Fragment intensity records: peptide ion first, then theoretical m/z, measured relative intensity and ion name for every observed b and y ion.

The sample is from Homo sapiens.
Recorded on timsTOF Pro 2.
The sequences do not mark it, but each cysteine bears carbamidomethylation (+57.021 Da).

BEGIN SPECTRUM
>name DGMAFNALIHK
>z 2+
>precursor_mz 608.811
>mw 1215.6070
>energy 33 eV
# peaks
(284.172,999) y2
(304.096,872) b3
(375.133,206) b4
(397.256,491) y3
(510.340,999) y4
(581.377,619) y5
(695.420,809) y6
(842.488,523) y7
(913.525,476) y8
(933.450,412) b9
(1044.566,190) y9
END SPECTRUM

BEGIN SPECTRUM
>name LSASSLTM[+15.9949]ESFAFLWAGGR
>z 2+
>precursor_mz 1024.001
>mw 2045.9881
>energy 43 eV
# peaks
(289.162,636) y3
(360.199,833) y4
(446.225,394) b5
(546.278,530) y5
(559.309,908) b6
(659.362,681) y6
(660.356,318) b7
(806.431,318) y7
(807.392,363) b8
(877.468,620) y8
(1023.466,333) b10
(1024.536,590) y9
(1111.568,999) y10
(1170.535,379) b11
(1240.611,333) y11
(1241.572,848) b12
(1387.646,151) y12
(1501.724,166) b14
(1601.778,182) y14
(1688.810,394) y15
END SPECTRUM

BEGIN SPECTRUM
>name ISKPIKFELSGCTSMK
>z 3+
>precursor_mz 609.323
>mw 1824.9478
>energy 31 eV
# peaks
(278.153,84) y2
(365.185,621) y3
(385.662,92) y7²⁺
(407.763,201) b7²⁺
(466.233,386) y4
(472.284,218) b8²⁺
(528.826,92) b9²⁺
(539.355,437) b5
(626.264,386) y5
(644.307,999) y11²⁺
(667.450,101) b6
(683.285,210) y6
(700.849,185) y12²⁺
(749.376,856) y13²⁺
(770.317,881) y7
(813.423,445) y14²⁺
(814.519,302) b7
(856.939,437) y15²⁺
(883.401,294) y8
(943.561,437) b8
(1012.444,327) y9
(1159.512,420) y10
(1287.607,210) y11
(1497.744,84) y13
END SPECTRUM

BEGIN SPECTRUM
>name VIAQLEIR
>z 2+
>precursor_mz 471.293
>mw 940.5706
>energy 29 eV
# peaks
(288.203,829) y2
(417.246,298) y3
(530.330,691) y4
(658.388,489) y5
(729.425,999) y6
(842.509,521) y7
END SPECTRUM

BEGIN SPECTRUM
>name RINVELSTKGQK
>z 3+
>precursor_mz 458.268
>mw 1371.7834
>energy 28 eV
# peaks
(270.192,47) b2
(324.687,288) y6²⁺
(332.193,419) y3
(384.235,334) b3
(460.288,102) y4
(483.304,999) b4
(549.817,110) b10²⁺
(561.336,245) y5
(612.346,466) b5
(613.846,241) b11²⁺
(648.367,182) y6
(725.430,186) b6
(761.452,220) y7
(913.510,102) b8
END SPECTRUM

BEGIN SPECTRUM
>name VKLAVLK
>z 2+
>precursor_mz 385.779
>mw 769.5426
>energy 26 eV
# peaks
(260.197,247) y2
(359.265,317) y3
(430.302,495) y4
(511.360,109) b5
(543.386,999) y5
(671.481,613) y6
END SPECTRUM

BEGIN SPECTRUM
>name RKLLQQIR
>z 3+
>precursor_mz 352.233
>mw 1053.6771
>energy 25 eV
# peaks
(285.203,440) b2
(288.203,599) y2
(398.287,939) b3
(416.262,200) y3
(544.320,739) y4
(657.404,999) y5
(770.488,200) y6
END SPECTRUM